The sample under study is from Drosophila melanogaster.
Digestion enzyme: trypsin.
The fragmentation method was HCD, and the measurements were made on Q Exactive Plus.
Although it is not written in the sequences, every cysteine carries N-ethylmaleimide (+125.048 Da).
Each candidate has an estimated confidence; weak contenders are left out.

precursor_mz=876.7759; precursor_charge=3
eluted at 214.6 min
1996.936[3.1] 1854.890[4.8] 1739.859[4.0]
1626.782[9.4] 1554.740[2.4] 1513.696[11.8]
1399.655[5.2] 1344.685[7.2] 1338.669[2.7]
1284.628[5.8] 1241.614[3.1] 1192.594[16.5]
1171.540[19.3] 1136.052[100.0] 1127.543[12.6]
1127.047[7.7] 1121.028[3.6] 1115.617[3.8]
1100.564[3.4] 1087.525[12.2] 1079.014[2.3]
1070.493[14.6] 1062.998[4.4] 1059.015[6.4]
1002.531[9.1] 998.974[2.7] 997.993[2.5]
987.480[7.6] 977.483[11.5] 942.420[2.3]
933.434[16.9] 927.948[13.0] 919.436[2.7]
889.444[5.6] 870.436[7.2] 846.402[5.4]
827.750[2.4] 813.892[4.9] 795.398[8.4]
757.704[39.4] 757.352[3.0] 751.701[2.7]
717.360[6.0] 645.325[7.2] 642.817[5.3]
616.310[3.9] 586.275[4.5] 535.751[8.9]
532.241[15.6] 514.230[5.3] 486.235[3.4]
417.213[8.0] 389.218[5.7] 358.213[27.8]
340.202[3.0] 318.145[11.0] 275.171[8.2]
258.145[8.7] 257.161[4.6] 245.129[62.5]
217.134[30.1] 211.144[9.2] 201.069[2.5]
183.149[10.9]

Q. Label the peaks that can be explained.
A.
  275.171 y2
  616.310 y4
  717.360 y5
  846.402 y6
  933.434 y7
  1070.493 y8
  535.751 y8++
  1171.540 y9
  586.275 y9++
  1284.628 y10
  642.817 y10++
  1399.655 y11
  1513.696 y12
  757.352 y12++
  1626.782 y13
  813.892 y13++
  1739.859 y14
  870.436 y14++
  1854.890 y15
  927.948 y15++
  977.483 y16++
  1059.015 y17++
  1087.525 y18++
  1136.052 y19++
  757.704 y19+++
  1192.594 y20++
  795.398 y20+++
  827.750 y21+++
  245.129 b2
  358.213 b3
  889.444 b8
  1002.531 b9
  1115.617 b10
  1344.685 b12
  1121.028 b19++
  257.161 y2-H2O
  258.145 y2-NH3
  919.436 y15-NH3++
  1079.014 y18-NH3++
  1127.047 y19-H2O++
  1127.543 y19-NH3++
  340.202 b3-H2O
  997.993 b18-H2O++
  217.134 a2
  183.149 int PL-CO
  211.144 int PL
  318.145 int PGY
  417.213 int PGYV
  532.241 int PGYVD
  645.325 int PGYVDI

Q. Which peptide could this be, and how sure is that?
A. FPLPGYVDIINDITHSETCIQK
Estimated confidence: 99%